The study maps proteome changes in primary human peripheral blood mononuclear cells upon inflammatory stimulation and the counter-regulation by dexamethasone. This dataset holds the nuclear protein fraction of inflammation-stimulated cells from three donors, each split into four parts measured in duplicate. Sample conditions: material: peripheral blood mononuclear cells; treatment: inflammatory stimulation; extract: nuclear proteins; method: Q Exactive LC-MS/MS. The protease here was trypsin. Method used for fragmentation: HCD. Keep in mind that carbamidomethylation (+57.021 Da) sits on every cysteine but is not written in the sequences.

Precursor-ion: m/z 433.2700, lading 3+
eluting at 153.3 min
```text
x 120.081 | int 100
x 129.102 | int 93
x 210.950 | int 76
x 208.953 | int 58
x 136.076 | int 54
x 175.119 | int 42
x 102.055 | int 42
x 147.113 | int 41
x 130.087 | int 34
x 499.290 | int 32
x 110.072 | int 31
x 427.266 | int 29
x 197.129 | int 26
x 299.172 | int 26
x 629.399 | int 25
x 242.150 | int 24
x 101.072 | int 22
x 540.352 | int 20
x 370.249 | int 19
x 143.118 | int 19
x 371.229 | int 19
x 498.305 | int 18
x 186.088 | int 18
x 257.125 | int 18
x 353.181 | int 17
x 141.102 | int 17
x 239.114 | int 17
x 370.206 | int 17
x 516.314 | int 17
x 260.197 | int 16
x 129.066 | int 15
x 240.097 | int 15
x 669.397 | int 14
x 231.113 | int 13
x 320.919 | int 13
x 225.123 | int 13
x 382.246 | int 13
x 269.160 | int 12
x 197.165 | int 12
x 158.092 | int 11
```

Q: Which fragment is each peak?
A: 129.102: y1-H2O, 102.055: imm E, 147.113: y1, 130.087: y1-NH3, 499.290: y4-NH3, 427.266: b4, 299.172: internal IQG, 629.399: y5, 101.072: imm Q, 540.352: b5, 370.249: b3, 371.229: y3-NH3, 498.305: y4-H2O, 516.314: y4, 260.197: y2, 669.397: b6

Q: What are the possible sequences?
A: KIQGLELQQIK (probable)

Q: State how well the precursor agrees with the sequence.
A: Calculated m/z 433.2661 implies an error of +9.0 ppm.

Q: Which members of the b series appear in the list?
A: b3, b4, b5 and b6.